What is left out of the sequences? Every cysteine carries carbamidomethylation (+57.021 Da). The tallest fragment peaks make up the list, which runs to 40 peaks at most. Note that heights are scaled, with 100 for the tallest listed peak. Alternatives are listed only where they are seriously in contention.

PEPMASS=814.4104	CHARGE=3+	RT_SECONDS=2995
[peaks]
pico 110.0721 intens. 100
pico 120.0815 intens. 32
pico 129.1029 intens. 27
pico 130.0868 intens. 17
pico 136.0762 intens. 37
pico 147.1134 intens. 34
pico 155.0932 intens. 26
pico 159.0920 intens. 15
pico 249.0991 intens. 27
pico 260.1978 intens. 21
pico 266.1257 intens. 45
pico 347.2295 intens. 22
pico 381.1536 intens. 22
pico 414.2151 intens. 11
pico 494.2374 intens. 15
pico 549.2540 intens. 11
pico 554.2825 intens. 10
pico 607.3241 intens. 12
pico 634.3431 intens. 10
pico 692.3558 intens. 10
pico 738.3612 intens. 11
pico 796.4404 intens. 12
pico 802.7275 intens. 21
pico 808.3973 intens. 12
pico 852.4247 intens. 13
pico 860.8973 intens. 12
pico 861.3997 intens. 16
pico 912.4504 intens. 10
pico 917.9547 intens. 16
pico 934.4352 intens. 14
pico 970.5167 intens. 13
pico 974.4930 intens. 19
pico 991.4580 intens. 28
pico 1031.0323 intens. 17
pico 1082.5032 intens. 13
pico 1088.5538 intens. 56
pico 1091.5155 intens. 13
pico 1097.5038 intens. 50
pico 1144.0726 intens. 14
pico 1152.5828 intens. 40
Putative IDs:
1. HQDILMWNYRDTFFNLSLK - 0.99
Modifications: none
Molecular formula: C113H165N29O30S
Precursor mass error: +3.9 ppm
Fragment matches: 147.11 [y1]; 260.20 [y2]; 347.23 [y3]; 917.95 [y14++]; 974.49 [y15++]; 1031.03 [y16++]; 1088.55 [y17++]; 1152.58 [y18++]; 266.13 [b2]; 381.15 [b3]; 494.24 [b4]; 607.32 [b5]; 738.36 [b6]; 860.90 [b13++]; 934.44 [b14++]; 991.46 [b15++]; 1091.52 [b17++]; 129.10 [y1-H2O]; 130.09 [y1-NH3]; 1144.07 [y18-NH3++]; 249.10 [b2-NH3]; 1082.50 [b17-H2O++]; 110.07 [immonium H]; 120.08 [immonium F]; 136.08 [immonium Y]; 159.09 [immonium W]; 861.40 [b13++ M+1]

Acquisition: Taxon: Homo sapiens. The peptides result from digestion with trypsin. Fragmentation used: HCD.